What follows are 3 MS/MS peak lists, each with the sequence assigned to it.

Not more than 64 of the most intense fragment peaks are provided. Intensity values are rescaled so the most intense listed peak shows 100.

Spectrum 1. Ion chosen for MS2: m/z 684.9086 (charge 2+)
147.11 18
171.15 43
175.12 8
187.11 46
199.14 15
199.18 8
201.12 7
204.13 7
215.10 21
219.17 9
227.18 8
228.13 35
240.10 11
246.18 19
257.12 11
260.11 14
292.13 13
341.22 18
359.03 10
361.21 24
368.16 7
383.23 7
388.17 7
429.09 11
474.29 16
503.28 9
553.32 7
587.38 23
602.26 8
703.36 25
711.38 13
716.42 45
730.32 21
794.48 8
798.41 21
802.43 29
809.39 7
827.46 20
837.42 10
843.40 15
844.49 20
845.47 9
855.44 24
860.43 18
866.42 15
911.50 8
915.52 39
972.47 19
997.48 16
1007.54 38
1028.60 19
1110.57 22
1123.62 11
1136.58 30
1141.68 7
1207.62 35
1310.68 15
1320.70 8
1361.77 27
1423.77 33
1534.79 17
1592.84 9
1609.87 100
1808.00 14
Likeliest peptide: LNIIIVAEGAIDK (almost certain, 99%)
PTMs: none; Matched intensity: 16%; Backbone bonds with an ion: 7 of 12; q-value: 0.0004
Annotation: {"y1": 147.11, "y5": 503.28, "y7": 703.36, "y8": 802.43, "y9": 915.52, "y10": 1028.60, "y11": 1141.68, "b2": 228.13, "b3": 341.22}

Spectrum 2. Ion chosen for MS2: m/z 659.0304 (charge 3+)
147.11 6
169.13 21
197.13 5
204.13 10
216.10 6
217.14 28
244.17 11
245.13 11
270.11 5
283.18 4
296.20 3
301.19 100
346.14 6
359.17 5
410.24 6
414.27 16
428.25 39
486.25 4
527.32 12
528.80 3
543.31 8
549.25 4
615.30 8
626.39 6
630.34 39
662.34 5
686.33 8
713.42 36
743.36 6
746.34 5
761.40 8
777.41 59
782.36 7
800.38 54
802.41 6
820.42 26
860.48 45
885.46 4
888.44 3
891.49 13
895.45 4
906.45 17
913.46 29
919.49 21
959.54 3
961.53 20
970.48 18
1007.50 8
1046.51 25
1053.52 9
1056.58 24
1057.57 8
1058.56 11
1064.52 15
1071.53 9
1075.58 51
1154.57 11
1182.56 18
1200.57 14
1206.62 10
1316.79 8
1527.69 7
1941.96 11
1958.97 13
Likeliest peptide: HRWPATAVPVVVIEGESK (highly likely, 90%)
PTMs: none; Matched intensity: 16%; Backbone bonds with an ion: 8 of 17; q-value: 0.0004
Annotation: {"y1": 147.11, "y5": 549.25, "y6": 662.34, "y7": 761.40, "y8": 860.48, "y9": 959.54, "y10": 1056.58, "y10^2": 528.80, "b7": 820.42, "b8": 919.49, "b7-18": 802.41, "a8": 891.49}

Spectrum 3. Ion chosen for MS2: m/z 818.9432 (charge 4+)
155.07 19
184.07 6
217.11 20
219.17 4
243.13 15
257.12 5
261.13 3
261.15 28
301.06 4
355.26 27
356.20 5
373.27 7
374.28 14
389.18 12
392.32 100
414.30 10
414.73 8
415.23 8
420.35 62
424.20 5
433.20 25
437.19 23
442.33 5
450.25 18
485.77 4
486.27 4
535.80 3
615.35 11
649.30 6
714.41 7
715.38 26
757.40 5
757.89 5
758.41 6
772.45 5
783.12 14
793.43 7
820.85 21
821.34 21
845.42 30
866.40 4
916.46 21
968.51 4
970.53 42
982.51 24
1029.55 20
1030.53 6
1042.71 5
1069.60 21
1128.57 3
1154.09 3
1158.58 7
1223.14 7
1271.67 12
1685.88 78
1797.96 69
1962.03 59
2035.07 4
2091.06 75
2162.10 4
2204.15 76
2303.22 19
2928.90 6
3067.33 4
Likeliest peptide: VGAGAPVYLAAVLEYLTAEILELAGNAARDNK (highly likely, 90%)
PTMs: none; Matched intensity: 48%; Backbone bonds with an ion: 15 of 31; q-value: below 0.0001
Annotation: {"y2": 261.15, "y8": 845.42, "y9": 916.46, "y10": 1029.55, "y11": 1158.58, "y12": 1271.67, "y14^2": 757.40, "y16": 1685.88, "y18": 1962.03, "y19": 2091.06, "y20": 2204.15, "y21": 2303.22, "y23^2": 1223.14, "b5": 356.20, "b8": 715.38, "b11": 970.53, "b12": 1069.60, "internal LE": 243.13, "internal NAA": 257.12, "internal PVYLAA": 615.35}

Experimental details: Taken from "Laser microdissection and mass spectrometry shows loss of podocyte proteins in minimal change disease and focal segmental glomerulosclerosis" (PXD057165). Sample: Homo sapiens. FFPE kidney sections on PEN slides, deparaffinized; glomeruli laser-microdissected; proteins extracted by heating at 98°C in Tris/zwittergent, reduced with TCEP, alkylated with iodoacetamide, digested with trypsin/LysC; label-free LC-MS/MS on Q Exactive. Sample conditions: material: kidney glomeruli (laser-microdissected, FFPE biopsy); clinical group: membranous nephropathy. Proteolysis: trypsin. MS/MS acquired on Q Exactive.